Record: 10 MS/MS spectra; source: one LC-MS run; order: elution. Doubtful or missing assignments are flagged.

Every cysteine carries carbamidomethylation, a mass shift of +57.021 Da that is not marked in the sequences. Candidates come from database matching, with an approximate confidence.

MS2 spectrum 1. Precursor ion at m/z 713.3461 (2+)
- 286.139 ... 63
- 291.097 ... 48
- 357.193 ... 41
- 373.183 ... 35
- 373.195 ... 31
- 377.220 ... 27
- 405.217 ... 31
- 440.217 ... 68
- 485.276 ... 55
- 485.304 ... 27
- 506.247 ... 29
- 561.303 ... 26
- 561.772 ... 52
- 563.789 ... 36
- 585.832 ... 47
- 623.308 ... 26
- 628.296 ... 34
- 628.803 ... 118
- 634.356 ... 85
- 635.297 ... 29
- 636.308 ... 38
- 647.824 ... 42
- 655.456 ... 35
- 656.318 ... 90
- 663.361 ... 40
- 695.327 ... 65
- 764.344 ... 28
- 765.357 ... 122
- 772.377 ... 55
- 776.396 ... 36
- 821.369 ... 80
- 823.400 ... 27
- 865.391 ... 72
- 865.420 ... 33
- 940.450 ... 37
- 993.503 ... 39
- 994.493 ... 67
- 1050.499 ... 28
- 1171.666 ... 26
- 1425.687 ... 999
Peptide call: GIDFKTEEETTR, good
Error: -0.5 ppm
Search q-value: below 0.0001
Protein match: Elongation factor G (fusA, B8H414)
Measured neutral mass: 1424.678 Da
Marked peaks: 286.14: b3 | 377.22: y3 | 506.25: y4 | 561.30: b5 | 561.77: y9-H2O^2 | 628.30: y10^2 | 635.30: y5 | 764.34: y6 | 865.39: y7 | 993.50: y8 | 1425.69: parent

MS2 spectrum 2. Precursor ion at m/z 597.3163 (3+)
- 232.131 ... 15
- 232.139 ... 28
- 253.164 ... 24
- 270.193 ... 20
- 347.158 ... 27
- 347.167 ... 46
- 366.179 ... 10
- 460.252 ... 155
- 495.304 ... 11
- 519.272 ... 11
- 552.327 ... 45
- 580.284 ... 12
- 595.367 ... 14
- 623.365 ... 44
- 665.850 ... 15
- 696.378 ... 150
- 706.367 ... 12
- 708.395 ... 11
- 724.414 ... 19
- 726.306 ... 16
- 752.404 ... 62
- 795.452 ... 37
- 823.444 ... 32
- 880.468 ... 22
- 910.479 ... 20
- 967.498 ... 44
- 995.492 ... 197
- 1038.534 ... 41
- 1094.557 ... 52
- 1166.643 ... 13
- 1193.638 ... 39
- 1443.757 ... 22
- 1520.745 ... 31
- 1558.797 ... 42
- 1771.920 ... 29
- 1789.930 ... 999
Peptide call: IRPQGAEAGDVVHLDGR, firm
Error: +2.2 ppm
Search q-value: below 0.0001
Protein match: tRNA-specific 2-thiouridylase MnmA (mnmA, P58074)
Measured neutral mass: 1788.927 Da
Marked peaks: 232.14: y2 | 253.16: b2-NH3 | 270.19: b2 | 347.17: y3 | 366.18: internal HLD | 460.25: y4 | 495.30: b4 | 552.33: b5 | 580.28: y5-NH3 | 595.37: a6 | 623.37: b6 | 665.85: b13^2 | 696.38: y6 | 724.41: a7 | 752.40: b7 | 795.45: y7 | 823.44: b8 | 880.47: b9 | 910.48: y8 | 967.50: y9 | 995.49: b10 | 1038.53: y10 | 1094.56: b11 | 1193.64: b12 | 1443.76: b14 | 1520.75: y15 | 1558.80: b15 | 1789.93: parent

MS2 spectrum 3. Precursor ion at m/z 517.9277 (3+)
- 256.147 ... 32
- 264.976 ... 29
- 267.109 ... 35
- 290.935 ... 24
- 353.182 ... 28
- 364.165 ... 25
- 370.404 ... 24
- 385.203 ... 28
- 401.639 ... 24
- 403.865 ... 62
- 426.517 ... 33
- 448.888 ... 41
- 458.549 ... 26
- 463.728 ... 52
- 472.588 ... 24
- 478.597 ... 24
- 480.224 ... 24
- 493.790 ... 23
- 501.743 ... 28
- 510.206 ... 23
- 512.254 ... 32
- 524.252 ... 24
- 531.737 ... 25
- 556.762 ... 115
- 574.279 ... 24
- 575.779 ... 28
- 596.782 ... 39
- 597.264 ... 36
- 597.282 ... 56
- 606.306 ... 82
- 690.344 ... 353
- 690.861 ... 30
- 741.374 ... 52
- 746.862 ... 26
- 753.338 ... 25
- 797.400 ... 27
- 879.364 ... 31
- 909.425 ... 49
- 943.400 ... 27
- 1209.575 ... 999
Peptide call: ATGLPWEHEAERR, good
Error: +1.5 ppm
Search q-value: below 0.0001
Protein match: Glutamate racemase (murI, A0A0H3CCL4)
Measured neutral mass: 1550.761 Da
Marked peaks: 267.11: internal EH | 463.73: y7^2 | 512.25: parent-NH3^3 | 556.76: y8^2 | 596.78: y9-NH3^2 | 597.28: y9-NH3^2 M+1 | 690.34: y11^2 | 797.40: y6 | 909.43: y7-NH3 | 1209.58: y9

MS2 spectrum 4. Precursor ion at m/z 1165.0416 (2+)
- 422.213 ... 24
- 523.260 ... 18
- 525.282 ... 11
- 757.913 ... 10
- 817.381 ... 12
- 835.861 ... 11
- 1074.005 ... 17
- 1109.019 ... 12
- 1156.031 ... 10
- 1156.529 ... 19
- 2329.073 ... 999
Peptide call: NAHVTPDSVTADSDETWTVAGR, tentative
Measured neutral mass: 2328.069 Da
Marked peaks: 422.21: b4 | 523.26: b5 | 1156.03: parent-H2O^2 | 1156.53: parent-NH3^2 | 2329.07: parent

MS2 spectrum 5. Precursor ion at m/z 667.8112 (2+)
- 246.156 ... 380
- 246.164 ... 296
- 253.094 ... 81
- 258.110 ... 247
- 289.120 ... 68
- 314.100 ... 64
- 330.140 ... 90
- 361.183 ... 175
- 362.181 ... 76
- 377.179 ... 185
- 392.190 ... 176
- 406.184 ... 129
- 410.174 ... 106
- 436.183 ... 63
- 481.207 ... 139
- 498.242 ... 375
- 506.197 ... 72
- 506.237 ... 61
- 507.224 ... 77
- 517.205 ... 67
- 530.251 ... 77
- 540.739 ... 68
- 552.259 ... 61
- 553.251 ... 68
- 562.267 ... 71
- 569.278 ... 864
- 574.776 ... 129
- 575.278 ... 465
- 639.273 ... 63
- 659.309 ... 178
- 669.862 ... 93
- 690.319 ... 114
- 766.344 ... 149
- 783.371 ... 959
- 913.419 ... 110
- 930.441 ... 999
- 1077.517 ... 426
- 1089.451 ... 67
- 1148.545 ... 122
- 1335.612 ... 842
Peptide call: GEAFFDVAHDAR, firm
Error: +2.0 ppm
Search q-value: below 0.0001
Protein match: FecR family protein (CCNA_01188, A0A0H3C6Q0)
Measured neutral mass: 1333.608 Da
Marked peaks: 246.16: y2 | 253.09: internal HD | 258.11: b3 | 361.18: y3 | 392.19: y7^2 | 410.17: internal FFD | 481.21: internal AFFD | 498.24: y4 | 530.25: y9-H2O^2 | 552.26: y5-NH3 | 569.28: y5 | 574.78: y10^2 | 766.34: b7 | 783.37: y7 | 913.42: y8-NH3 | 930.44: y8 | 1077.52: y9 | 1089.45: b10 | 1148.55: y10

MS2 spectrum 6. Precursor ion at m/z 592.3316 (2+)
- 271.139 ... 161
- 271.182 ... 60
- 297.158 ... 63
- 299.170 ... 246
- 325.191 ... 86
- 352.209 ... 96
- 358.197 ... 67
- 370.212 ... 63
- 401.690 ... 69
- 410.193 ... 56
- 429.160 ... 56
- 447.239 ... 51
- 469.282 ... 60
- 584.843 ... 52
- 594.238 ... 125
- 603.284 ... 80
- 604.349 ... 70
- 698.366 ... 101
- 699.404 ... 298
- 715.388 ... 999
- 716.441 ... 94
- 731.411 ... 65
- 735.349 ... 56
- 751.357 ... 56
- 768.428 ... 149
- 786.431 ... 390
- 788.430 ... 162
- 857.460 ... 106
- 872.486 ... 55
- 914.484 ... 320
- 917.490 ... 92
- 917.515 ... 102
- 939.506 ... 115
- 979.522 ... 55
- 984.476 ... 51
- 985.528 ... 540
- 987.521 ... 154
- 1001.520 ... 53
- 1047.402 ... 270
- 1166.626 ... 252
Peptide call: VVAGAAPGSLWR, good
Error: -1.9 ppm
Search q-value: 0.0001
Protein match: Alanine racemase (CCNA_03204, A0A0H3CCM6)
Measured neutral mass: 1182.649 Da
Marked peaks: 271.14: internal AGAA | 297.16: internal GAAP | 299.17: internal VAGA | 358.20: y6^2 | 469.28: b6 | 698.37: y6-NH3 | 715.39: y6 | 768.43: y7-H2O | 786.43: y7 | 857.46: y8 | 914.48: y9 | 985.53: y10

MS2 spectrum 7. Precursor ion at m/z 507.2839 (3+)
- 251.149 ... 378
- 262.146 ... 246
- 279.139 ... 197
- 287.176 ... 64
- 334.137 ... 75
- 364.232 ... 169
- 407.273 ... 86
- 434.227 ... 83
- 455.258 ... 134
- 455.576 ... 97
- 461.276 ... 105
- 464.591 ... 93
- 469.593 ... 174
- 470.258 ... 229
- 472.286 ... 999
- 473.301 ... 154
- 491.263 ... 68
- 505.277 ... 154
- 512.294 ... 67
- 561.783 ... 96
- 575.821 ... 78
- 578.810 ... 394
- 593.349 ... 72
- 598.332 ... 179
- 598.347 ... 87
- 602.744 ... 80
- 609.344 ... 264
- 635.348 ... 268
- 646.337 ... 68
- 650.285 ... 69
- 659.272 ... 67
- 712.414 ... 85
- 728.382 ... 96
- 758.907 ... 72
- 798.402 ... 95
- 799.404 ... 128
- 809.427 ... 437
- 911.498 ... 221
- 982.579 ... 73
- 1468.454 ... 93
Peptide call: LHIFSIEAHPLSR, firm
Error: -0.5 ppm
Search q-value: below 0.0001
Protein match: tRNA 5-methylaminomethyl-2-thiouridine biosynthesis bifunctional protein MnmC (mnmC, Q9AA58)
Measured neutral mass: 1518.830 Da
Marked peaks: 251.15: b2 | 262.15: y2 | 364.23: b3 | 455.26: y4-NH3 | 461.28: internal IFSI | 472.29: y4 | 505.28: y9^2 | 578.81: y10^2 | 598.33: b5 | 609.34: y5 | 635.35: y11^2 | 809.43: y7 | 911.50: b8

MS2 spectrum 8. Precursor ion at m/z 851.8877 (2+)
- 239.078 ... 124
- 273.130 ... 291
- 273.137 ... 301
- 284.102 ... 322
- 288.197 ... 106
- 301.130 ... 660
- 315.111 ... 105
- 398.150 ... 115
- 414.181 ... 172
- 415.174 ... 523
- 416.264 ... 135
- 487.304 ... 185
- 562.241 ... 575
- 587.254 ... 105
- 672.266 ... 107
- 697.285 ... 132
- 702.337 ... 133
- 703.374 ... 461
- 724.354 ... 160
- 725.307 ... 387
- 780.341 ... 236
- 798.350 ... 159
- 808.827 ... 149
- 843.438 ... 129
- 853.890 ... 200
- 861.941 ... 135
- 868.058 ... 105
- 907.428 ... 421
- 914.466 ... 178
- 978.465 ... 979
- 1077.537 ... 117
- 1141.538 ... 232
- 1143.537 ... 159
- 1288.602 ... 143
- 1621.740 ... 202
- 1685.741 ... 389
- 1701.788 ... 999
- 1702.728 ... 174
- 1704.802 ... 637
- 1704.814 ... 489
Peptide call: NWNFYAGM(ox)SEAQIR, firm
Error: +2.3 ppm
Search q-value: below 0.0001
Protein match: DnaJ domain protein (CCNA_03105, A0A0H3CDY5)
Measured neutral mass: 1701.761 Da
Marked peaks: 273.14: a2 | 284.10: b2-NH3 | 301.13: b2 | 398.15: b3-NH3 | 415.17: b3 | 416.26: y3 | 487.30: y4 | 562.24: b4 | 703.37: y6 | 725.31: b5 | 843.44: y8-CH4SO | 907.43: y8 | 914.47: y9-CH4SO | 978.47: y9 | 1077.54: y10-CH4SO | 1141.54: y10 | 1288.60: y11

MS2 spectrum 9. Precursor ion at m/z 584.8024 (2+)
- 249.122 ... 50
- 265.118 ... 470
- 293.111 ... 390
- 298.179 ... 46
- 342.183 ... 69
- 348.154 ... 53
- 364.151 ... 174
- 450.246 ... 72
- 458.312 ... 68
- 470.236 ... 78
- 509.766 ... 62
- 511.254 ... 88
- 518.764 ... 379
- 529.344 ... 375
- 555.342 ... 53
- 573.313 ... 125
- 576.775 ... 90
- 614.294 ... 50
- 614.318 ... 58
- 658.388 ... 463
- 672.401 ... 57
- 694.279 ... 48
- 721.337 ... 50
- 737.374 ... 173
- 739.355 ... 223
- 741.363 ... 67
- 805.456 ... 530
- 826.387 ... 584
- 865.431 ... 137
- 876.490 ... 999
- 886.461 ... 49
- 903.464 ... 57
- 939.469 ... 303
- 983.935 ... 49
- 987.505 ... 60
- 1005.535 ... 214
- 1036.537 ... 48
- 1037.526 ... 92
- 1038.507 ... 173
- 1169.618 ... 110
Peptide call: YEAFEAAVLR, firm
Error: -1.9 ppm
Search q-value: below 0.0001
Protein match: AsnC-family transcriptional regulator (CCNA_02981, A0A0H3CB46)
Measured neutral mass: 1167.590 Da
Marked peaks: 265.12: a2 | 293.11: b2 | 348.15: internal EAF | 364.15: b3 | 458.31: y4 | 529.34: y5 | 658.39: y6 | 805.46: y7 | 876.49: y8 | 1005.54: y9
Probably co-isolated: MPLSGMTGFAR/2 at m/z 584.29, with 342.18: b3 | 450.25: y4 | 739.36: y7 | 826.39: y8 | 939.47: y9

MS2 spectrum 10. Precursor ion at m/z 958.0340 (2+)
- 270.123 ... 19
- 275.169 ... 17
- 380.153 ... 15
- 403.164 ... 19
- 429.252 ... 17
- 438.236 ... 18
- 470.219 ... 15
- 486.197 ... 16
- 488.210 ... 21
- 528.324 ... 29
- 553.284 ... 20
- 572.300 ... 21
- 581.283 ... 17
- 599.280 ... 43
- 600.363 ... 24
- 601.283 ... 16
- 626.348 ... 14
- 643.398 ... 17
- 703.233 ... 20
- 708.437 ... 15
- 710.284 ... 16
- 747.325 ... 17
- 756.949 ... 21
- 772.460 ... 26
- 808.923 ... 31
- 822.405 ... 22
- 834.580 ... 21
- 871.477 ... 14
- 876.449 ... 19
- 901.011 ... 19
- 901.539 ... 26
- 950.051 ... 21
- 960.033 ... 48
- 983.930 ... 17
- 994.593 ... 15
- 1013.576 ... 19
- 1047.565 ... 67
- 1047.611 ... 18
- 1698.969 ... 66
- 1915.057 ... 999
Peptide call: DTWTITPTKVEALIAAGK, tentative
Measured neutral mass: 1914.053 Da
Marked peaks: 275.17: y3 | 403.16: b3 | 486.20: b4-H2O | 572.30: b10^2 | 599.28: b5-H2O | 643.40: y7 | 756.95: y15^2 | 772.46: y8 | 876.45: b17-NH3^2 | 1698.97: y16

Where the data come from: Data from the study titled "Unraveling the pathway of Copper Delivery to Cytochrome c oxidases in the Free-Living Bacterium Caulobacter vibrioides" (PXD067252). The sample is from Caulobacter vibrioides NA1000. Experimental condition: strain: NA1000; material: whole cells. Digest: trypsin. The experiment used timsTOF Pro as its mass spectrometer.